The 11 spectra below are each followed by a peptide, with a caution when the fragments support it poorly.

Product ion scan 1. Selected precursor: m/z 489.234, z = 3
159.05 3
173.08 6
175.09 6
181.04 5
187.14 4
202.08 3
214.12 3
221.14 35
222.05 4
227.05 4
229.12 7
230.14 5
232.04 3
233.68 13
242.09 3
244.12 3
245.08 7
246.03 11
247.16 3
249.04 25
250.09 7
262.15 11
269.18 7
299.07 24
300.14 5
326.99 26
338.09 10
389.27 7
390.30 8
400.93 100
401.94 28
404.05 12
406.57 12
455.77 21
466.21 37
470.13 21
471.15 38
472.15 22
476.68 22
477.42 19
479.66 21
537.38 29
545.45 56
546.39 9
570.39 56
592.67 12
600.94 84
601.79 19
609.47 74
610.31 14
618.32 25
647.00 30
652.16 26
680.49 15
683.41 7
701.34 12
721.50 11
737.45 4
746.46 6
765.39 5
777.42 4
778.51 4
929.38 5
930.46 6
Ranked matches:
- YYC(+71.04)TVIDAPGHR	likely
Peak annotations: 570.39 [y10++], 466.21 [y4], 537.38 [y5], 652.16 [y6], 326.99 [b2], 299.07 [a2], 233.68 [y4++], 701.34 [b5], 269.18 [y5++], 175.09 [y1], 929.38 [b7], 765.39 [y7]

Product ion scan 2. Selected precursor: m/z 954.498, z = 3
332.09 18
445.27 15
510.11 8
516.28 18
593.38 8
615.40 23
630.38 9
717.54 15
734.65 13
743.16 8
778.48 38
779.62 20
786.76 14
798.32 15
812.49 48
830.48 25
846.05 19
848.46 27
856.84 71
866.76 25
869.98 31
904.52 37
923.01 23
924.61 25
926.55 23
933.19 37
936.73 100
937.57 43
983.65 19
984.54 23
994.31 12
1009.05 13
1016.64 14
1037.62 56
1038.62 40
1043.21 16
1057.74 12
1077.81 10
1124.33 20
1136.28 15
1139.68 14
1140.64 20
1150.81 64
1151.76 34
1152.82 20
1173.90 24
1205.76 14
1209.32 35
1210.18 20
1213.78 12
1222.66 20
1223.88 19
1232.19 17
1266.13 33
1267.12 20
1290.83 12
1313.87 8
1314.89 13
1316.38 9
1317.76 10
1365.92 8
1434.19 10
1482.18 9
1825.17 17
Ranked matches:
- (+57.02)-TAVATDTILNQQGQNVIC(+57.02)VYVAIGQK	toss-up
Peak annotations: 856.84 [b16++], 1150.81 [y10], 1037.62 [y9], 812.49 [b8-H2O], 1038.62 [y9 iso1], 778.48 [y7], 1209.32 [b22++], 1151.76 [y10 iso1], 1266.13 [b23++], 830.48 [b8], 1173.90 [b21++], 615.40 [y6], 779.62 [y7 iso1], 1124.33 [b20++], 1222.66 [y22-H2O++], 516.28 [y5], 445.27 [y4], 1016.64 [y18++], 1057.74 [b10], 593.38 [b11++]

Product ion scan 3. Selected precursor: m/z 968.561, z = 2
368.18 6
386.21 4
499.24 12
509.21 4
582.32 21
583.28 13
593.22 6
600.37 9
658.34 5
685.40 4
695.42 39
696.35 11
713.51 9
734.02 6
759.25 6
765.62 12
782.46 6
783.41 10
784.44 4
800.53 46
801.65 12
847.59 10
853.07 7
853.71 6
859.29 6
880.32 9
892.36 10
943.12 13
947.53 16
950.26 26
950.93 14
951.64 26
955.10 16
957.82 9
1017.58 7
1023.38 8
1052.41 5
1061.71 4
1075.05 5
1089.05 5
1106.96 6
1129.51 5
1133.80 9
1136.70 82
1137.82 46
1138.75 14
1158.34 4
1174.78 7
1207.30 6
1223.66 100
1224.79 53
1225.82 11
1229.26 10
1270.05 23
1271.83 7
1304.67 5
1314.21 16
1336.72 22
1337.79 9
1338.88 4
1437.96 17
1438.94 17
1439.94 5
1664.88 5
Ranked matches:
- (+57.02)-ITNLTLSPSVIFGYLLK	likely
Peak annotations: 1223.66 [y11], 1136.70 [y10], 1224.79 [y11 iso1], 1137.82 [y10 iso1], 800.53 [b7], 695.42 [b6-H2O], 1336.72 [y12], 582.32 [b5-H2O], 1438.94 [y13 iso1], 1437.96 [y13], 499.24 [b4], 801.65 [b7 iso1], 783.41 [b7-NH3], 1337.79 [y12 iso1], 713.51 [b6], 600.37 [b5], 853.71 [y7], 368.18 [b3-H2O], 593.22 [y5], 782.46 [b7-H2O], 1664.88 [y15], 784.44 [b7-NH3 iso1], 386.21 [b3], 685.40 [a6]

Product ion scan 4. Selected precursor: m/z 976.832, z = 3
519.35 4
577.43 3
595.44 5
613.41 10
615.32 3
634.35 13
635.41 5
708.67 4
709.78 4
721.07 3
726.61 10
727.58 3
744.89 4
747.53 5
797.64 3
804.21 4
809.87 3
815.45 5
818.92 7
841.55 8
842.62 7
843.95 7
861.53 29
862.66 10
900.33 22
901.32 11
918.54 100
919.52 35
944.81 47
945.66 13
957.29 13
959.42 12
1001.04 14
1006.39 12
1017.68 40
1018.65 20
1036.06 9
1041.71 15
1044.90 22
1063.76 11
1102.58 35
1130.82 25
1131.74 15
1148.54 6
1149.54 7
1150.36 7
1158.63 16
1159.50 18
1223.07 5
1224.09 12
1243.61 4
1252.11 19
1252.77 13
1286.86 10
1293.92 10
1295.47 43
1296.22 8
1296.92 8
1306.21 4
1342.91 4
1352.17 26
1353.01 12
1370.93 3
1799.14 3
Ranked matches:
- LILSGELDSLPEQAFYLVGNIDEATAK with a sodium ion in place of a proton (+21.982 Da) (unlocalised)	very likely
Peak annotations: 918.54 [y9], 944.81 [y17++], 1295.47 [y24++], 1017.68 [y10], 919.52 [y9 iso1], 861.53 [y8], 1130.82 [y11], 1044.90 [y19++], 900.33 [b16++], 1018.65 [y10 iso1], 1158.63 [y21++], 1131.74 [y11 iso1], 1041.71 [b10], 1001.04 [y18++], 634.35 [y6], 1006.39 [b18++], 1293.92 [y12], 726.61 [b7], 862.66 [y8 iso1], 613.41 [b6], 841.55 [b8], 1296.92 [b24-H2O++], 635.41 [y6 iso1], 1223.07 [y22++], 747.53 [y7], 595.44 [b6-H2O], 708.67 [b7-H2O], 519.35 [y5], 1342.91 [y25-H2O++], 744.89 [b14++], 721.07 [y13++], 727.58 [b7 iso1], 1799.14 [b16]

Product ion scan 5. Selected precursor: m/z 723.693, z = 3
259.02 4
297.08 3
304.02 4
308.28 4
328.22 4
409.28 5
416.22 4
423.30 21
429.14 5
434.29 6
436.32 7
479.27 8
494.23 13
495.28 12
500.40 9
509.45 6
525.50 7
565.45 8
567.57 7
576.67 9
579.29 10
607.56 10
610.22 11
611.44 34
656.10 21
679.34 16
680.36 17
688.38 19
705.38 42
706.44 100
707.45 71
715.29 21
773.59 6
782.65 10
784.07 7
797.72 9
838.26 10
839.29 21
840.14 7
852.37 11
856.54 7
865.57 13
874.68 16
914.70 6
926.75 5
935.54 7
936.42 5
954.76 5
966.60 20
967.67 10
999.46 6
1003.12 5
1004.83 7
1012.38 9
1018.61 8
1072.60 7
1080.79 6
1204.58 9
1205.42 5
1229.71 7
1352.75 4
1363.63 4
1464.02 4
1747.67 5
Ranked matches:
- ADLEM(+15.99)QIE(+57.02)SLTEELAYLK	long shot
- ADLE(+57.02)M(+15.99)QIESLTEELAYLK	long shot
- (+57.02)-ADLEM(+15.99)QIESLTEELAYLK	long shot
Peak annotations for the leading candidate: 423.30 [y3], 966.60 [y8], 494.23 [y4], 865.57 [y7], 838.26 [b14++], 967.67 [y8 iso1], 607.56 [y5], 1012.38 [b17++], 797.72 [y13++], 935.54 [y15++], 1072.60 [b9-H2O], 429.14 [b4], 926.75 [y15-H2O++], 1003.12 [b17-H2O++], 1352.75 [y11]

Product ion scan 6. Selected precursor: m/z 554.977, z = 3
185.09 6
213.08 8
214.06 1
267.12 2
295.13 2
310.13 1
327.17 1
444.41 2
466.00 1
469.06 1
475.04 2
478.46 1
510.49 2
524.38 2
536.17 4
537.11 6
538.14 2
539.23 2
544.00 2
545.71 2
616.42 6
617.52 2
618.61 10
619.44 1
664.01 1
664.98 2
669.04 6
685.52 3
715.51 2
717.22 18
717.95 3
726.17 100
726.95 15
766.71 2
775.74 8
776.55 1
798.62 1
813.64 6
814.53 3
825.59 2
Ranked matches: unknown

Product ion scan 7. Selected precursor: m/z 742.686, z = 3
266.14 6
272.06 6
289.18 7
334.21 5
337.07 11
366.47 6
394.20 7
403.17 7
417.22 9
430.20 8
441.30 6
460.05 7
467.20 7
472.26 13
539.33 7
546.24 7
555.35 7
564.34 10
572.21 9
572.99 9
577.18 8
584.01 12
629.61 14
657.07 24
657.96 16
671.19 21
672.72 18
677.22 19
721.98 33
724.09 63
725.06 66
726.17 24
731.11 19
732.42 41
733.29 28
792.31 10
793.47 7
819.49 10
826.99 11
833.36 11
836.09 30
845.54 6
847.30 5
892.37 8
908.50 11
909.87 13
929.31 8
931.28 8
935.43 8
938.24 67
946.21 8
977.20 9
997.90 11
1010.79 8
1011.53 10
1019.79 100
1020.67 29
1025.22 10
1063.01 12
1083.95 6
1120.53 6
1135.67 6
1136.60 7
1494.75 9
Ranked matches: no reliable match

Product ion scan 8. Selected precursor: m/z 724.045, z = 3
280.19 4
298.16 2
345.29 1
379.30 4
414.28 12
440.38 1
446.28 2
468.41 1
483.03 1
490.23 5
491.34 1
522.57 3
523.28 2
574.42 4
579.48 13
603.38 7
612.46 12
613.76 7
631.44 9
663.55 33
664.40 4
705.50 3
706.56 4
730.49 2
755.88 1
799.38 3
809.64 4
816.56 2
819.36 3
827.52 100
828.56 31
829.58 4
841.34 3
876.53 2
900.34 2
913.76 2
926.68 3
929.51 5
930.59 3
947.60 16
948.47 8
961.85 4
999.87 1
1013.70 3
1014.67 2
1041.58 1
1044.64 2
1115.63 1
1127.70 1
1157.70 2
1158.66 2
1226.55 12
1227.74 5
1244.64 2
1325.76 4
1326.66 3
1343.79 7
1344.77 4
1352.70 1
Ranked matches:
- (+57.02)-GM(+15.99)EVIDTGAPLSVPVGGATLGR	toss-up
- GM(+15.99)E(+57.02)VIDTGAPLSVPVGGATLGR	long shot
Peak annotations for the leading candidate: 827.52 [y9], 663.55 [b13-H2O++], 828.56 [y9 iso1], 947.60 [b9], 579.48 [b11++], 414.28 [y9++], 612.46 [y13++], 1226.55 [b12-H2O], 631.44 [y7], 948.47 [b9 iso1], 1343.79 [b13], 603.38 [b5], 490.23 [b4], 929.51 [b9-H2O], 1227.74 [b12-H2O iso1], 574.42 [y6], 1325.76 [b13-H2O], 809.64 [y9-H2O], 1344.77 [b13 iso1], 926.68 [y10], 841.34 [y18++], 1013.70 [y11], 930.59 [b9-H2O iso1], 819.36 [b7], 1326.66 [b13-H2O iso1], 913.76 [b19++], 1014.67 [y11 iso1], 1244.64 [b12], 491.34 [b4 iso1]

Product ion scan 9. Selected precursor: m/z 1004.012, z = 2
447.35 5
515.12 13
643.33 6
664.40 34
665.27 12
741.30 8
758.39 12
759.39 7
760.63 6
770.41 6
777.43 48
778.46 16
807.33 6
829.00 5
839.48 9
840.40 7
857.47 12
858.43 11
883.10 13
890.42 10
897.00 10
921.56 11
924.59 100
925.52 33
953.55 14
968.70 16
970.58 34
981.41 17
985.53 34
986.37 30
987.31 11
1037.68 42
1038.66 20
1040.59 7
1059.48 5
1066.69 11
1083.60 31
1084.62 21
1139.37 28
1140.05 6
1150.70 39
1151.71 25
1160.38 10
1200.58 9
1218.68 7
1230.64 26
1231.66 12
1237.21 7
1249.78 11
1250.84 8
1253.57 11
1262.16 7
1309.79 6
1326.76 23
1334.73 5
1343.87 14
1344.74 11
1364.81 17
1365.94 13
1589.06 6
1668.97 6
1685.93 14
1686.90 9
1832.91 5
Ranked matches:
- (+57.02)-DVNEQDVLLFIDNIFR	long shot
- DVNE(+57.02)QDVLLFIDNIFR	long shot
- D(+57.02)VNEQDVLLFIDNIFR	long shot
Peak annotations for the leading candidate: 924.59 [y7], 777.43 [y6], 1037.68 [y8], 1150.70 [y9], 970.58 [b8], 664.40 [y5], 925.52 [y7 iso1], 1083.60 [b9], 1230.64 [b10], 1151.71 [y9 iso1], 1326.76 [b11-NH3], 1084.62 [b9 iso1], 1038.66 [y8 iso1], 1364.81 [y11], 778.46 [y6 iso1], 953.55 [b8-NH3], 1343.87 [b11], 1685.93 [b14], 515.12 [b4], 1365.94 [y11 iso1], 665.27 [y5 iso1], 857.47 [b7], 1231.66 [b10 iso1], 758.39 [b6], 1249.78 [y10], 1344.74 [b11 iso1], 839.48 [b7-H2O], 1686.90 [b14 iso1], 741.30 [b6-NH3], 1250.84 [y10 iso1], 1668.97 [b14-NH3], 643.33 [b5], 1832.91 [b15]

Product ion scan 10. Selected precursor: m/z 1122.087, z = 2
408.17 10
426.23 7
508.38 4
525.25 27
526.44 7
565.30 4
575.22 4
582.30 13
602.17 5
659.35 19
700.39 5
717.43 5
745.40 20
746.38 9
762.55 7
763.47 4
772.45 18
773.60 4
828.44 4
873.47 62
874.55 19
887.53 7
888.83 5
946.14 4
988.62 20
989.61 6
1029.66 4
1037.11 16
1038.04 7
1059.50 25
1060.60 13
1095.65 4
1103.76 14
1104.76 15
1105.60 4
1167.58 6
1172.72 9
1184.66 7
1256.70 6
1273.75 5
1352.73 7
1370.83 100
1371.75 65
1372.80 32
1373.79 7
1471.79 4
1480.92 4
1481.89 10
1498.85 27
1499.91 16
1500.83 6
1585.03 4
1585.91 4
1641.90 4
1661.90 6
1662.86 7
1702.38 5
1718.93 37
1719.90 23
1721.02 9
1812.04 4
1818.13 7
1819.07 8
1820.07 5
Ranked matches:
- (+57.02)-IPSAVGYQPTLATDLGGLQER	very likely
Peak annotations: 1370.83 [y13], 1371.75 [y13 iso1], 873.47 [b8], 1718.93 [y16], 525.25 [b5], 1498.85 [y14], 1059.50 [y10], 1719.90 [y16 iso1], 988.62 [y9], 745.40 [b7], 874.55 [b8 iso1], 659.35 [y6], 772.45 [y7], 1499.91 [y14 iso1], 1037.11 [y20++], 582.30 [b6], 1060.60 [y10 iso1], 408.17 [b4-H2O], 1172.72 [y11], 746.38 [b7 iso1], 1662.86 [y15 iso1], 887.53 [y8], 526.44 [b5 iso1], 1184.66 [b11], 426.23 [b4], 1352.73 [y13-H2O], 1167.58 [b11-NH3], 1256.70 [y12-NH3], 1661.90 [y15], 989.61 [y9 iso1], 717.43 [a7], 1273.75 [y12], 773.60 [y7 iso1], 1471.79 [b14], 1812.04 [b18], 565.30 [b6-NH3], 1641.90 [b16], 1480.92 [y14-H2O]

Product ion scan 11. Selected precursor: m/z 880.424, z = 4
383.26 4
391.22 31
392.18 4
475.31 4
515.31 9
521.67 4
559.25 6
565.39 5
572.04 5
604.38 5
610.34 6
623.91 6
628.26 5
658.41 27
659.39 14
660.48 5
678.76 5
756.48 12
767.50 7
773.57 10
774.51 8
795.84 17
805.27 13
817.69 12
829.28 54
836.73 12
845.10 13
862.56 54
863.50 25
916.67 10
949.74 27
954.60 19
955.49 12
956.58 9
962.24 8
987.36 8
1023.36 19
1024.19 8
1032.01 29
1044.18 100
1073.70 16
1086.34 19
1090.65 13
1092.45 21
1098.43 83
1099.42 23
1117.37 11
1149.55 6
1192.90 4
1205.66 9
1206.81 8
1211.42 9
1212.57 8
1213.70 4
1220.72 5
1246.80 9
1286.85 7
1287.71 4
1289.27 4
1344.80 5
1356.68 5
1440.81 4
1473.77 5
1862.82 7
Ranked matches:
- (+57.02)-GIYPAVDPLDSTSTM(+15.99)LQPQIVGEEHYETAQR	likely
Peak annotations: 1098.43 [b10], 829.28 [y14++], 391.22 [b3], 949.74 [y16++], 658.41 [b6], 1099.42 [b10 iso1], 954.60 [y25+++], 1023.36 [y17++], 1073.70 [y18++], 659.39 [b6 iso1], 1117.37 [y19++], 773.57 [b7], 1211.42 [y21++], 767.50 [y6], 1286.85 [b12], 1862.82 [b17], 559.25 [b5], 610.34 [y10++], 604.38 [y5], 392.18 [b3 iso1], 1287.71 [b12 iso1], 475.31 [y4]

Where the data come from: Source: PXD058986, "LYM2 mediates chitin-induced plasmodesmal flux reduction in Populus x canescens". The sample material stems from Populus tremula x Populus alba. The protease here was trypsin. Instrument = LTQ Orbitrap Velos. Expect fragment mass errors of up to 0.5 m/z.